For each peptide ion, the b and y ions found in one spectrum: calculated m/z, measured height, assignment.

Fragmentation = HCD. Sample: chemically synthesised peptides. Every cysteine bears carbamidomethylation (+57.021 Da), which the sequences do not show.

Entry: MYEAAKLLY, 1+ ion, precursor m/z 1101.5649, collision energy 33
807.407 : 999 b7
424.154 : 539 b3
495.191 : 529 b4
566.228 : 430 b5
295.111 : 380 b2
920.491 : 310 b8
536.344 : 210 y4
694.323 : 150 b6
295.165 : 40 y2
607.381 : 40 y5
678.419 : 30 y6
182.081 : 10 y1

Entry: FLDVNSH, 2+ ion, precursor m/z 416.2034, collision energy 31
156.077 : 999 y1
571.247 : 939 y5
243.109 : 629 y2
357.152 : 450 y3
684.331 : 280 y6
456.220 : 260 y4
261.160 : 140 b2
376.187 : 60 b3
342.669 : 10 y6++

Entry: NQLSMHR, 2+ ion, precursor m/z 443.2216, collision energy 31
643.334 : 999 y5
530.250 : 869 y4
243.109 : 400 b2
443.218 : 280 y3
175.119 : 230 y1
312.178 : 120 y2
356.193 : 90 b3
771.393 : 30 y6
386.200 : 20 y6++
265.629 : 10 y4++

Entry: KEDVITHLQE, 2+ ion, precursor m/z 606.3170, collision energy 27
532.790 : 999 b9++
936.515 : 470 b8
276.119 : 350 y2
627.310 : 310 y5
823.431 : 300 b7
1083.532 : 300 y9
954.489 : 280 y8
412.219 : 260 b7++
468.761 : 200 b8++
585.324 : 200 b5
526.262 : 190 y4
740.394 : 180 y6
373.172 : 140 b3
389.203 : 140 y3
839.462 : 120 y7
472.240 : 110 b4
686.372 : 100 b6
258.145 : 90 b2
148.060 : 50 y1
1064.573 : 20 b9

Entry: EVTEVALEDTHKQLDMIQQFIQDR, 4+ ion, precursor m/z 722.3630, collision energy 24
678.357 : 999 y5
531.289 : 874 y4
806.416 : 874 y6
418.204 : 562 y3
886.778 : 500 y22+++
934.474 : 375 y7
229.118 : 312 b2
777.058 : 250 y19+++
976.985 : 250 b17++
467.741 : 187 y7++
694.346 : 187 b18+++
810.081 : 187 y20+++
175.119 : 125 y1
266.148 : 125 y4++
290.146 : 125 y2
330.166 : 125 b3
339.682 : 125 y5++
853.095 : 125 y21+++
920.443 : 125 b16++
1041.015 : 125 b18++
403.711 : 62 y6++
558.277 : 62 b5
629.314 : 62 b6
740.868 : 62 b13++
854.923 : 62 b15++
1105.044 : 62 b19++
1178.599 : 62 y9

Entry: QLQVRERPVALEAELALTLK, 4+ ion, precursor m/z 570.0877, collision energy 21
810.447 : 999 b14++
710.407 : 979 b12++
545.366 : 949 y5
658.450 : 729 y6
745.926 : 659 b13++
645.886 : 380 b11++
473.940 : 310 b12+++
787.492 : 290 y7
858.529 : 260 y8
329.729 : 250 y6++
540.634 : 250 b14+++
589.344 : 240 b10++
497.619 : 220 b13+++
361.245 : 190 y3
866.989 : 170 b15++
429.768 : 160 y8++
578.328 : 160 b15+++
508.643 : 110 y14+++
147.113 : 100 y1
602.007 : 100 b16+++
679.400 : 90 y18+++
902.507 : 80 b16++
260.197 : 70 y2
494.290 : 70 y9++
394.250 : 60 y7++
987.572 : 60 y9
273.186 : 50 y5++
430.926 : 40 b11+++
639.702 : 20 b17+++

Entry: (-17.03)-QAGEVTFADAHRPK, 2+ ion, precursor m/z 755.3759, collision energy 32
369.140 : 999 b4
1042.543 : 829 y9
794.427 : 719 y7
941.495 : 669 y8
608.363 : 659 y5
723.390 : 450 y6
569.257 : 430 b6
521.775 : 370 y9++
244.166 : 360 y2
400.267 : 280 y3
468.209 : 270 b5
537.326 : 250 y4
471.251 : 170 y8++
571.309 : 170 y10++
1141.611 : 140 y10
1266.586 : 140 b12
183.076 : 70 b2
397.717 : 60 y7++
664.341 : 60 y12++
147.113 : 50 y1
633.797 : 40 b12++
240.098 : 20 b3
635.831 : 20 y11++
682.323 : 20 b13++
716.325 : 20 b7
787.362 : 20 b8
1110.485 : 20 b11

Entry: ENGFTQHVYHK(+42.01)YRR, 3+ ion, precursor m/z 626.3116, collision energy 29
715.376 : 999 y10++
817.421 : 819 y12++
600.823 : 509 y8++
664.852 : 390 y9++
532.293 : 260 y7++
788.910 : 230 y11++
482.759 : 200 y6++
874.442 : 170 y13++
175.119 : 100 y1
401.228 : 80 y5++
244.093 : 60 b2
301.114 : 60 b3
332.698 : 10 y4++
494.283 : 10 y3
851.908 : 10 b13++
964.511 : 10 y6

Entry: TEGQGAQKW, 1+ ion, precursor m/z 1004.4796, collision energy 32
774.389 : 999 y7
333.192 : 949 y2
589.309 : 749 y5
544.236 : 619 b6
461.251 : 529 y3
416.178 : 480 b4
672.295 : 470 b7
231.098 : 460 b2
800.390 : 270 b8
288.119 : 180 b3

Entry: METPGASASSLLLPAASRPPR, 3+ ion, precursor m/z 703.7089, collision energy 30
874.494 : 999 y18++
825.968 : 310 y17++
261.090 : 290 b2
761.939 : 270 y15++
925.018 : 210 y19++
362.138 : 160 b3
682.904 : 150 y13++
718.423 : 130 y14++
797.457 : 120 y16++
683.395 : 100 y6
639.388 : 60 y12++
989.539 : 60 y20++
539.330 : 40 y10++
426.246 : 30 y8++
482.788 : 30 y9++
851.485 : 30 y8
369.224 : 20 y3
595.872 : 20 y11++